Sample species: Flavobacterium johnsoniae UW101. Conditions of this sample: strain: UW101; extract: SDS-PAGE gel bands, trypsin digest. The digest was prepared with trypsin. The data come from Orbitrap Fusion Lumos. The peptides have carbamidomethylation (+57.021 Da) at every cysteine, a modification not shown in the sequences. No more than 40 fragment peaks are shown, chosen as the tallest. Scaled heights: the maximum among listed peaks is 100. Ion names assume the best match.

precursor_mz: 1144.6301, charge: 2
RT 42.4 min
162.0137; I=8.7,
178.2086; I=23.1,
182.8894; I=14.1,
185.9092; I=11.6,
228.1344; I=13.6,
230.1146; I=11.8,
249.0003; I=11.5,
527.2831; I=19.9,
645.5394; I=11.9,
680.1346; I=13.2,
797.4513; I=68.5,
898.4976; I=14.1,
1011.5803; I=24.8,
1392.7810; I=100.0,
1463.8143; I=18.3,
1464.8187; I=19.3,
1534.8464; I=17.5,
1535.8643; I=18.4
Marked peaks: y13 1392.7810 | y7 797.4513 | y9 1011.5803 | b5 527.2831 | y14+i 1464.8187 | y14 1463.8143 | y15 1534.8464 | y8 898.4976 | VQ internal 228.1344
Suggested sequence: VAVQEVQAAPNAVLTPPVVTER
Posterior probability: 90%
Calculated mass: 2287.2536 Da
Mass error: -3.5 ppm
Explained intensity: 70%
Bond coverage: 7 of 21
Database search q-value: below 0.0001
Protein match: TonB-dependent receptor plug domain-containing protein (Fjoh_5034, A5F9T0)
Precursor neutral mass: 2287.246 Da
Order taken from the database: V1-E5, V6-Q7, P10-V13, P16-R22